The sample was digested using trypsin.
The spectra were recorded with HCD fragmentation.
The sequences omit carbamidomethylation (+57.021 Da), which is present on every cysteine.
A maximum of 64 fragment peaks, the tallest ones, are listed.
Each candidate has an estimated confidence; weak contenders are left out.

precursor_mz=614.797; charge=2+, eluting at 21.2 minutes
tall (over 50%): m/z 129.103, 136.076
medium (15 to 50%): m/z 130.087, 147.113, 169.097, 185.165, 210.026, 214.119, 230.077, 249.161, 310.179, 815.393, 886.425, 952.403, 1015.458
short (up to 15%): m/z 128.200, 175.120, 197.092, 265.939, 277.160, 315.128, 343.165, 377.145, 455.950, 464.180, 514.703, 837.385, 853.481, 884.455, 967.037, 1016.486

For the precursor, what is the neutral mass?
Take the m/z, subtract 1.00728, multiply what remains by 2, and you get 1227.579 Da.

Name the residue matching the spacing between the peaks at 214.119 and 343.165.
A residue mass of 129.043, that of glutamate (E), matches the observed gap of 129.046.

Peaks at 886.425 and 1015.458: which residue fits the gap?
The step is 129.033; glutamate (E) has residue mass 129.043 and matches it.

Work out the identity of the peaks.
136.076	imm Y
129.103	y_1-H2O
230.077	internal-ND
147.113	y_1
815.393	y_6
214.119	b_2
130.087	y_1-NH3
310.179	y_2
1015.458	y_8
886.425	y_7
343.165	b_3
197.092	b_2-NH3
315.128	internal-NEA
464.180	internal-AYND

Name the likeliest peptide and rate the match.
- VNEAYNDIYK | confident

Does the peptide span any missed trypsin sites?
None.

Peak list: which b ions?
b2 and b3.

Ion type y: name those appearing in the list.
y1, y2, y6, y7 and y8.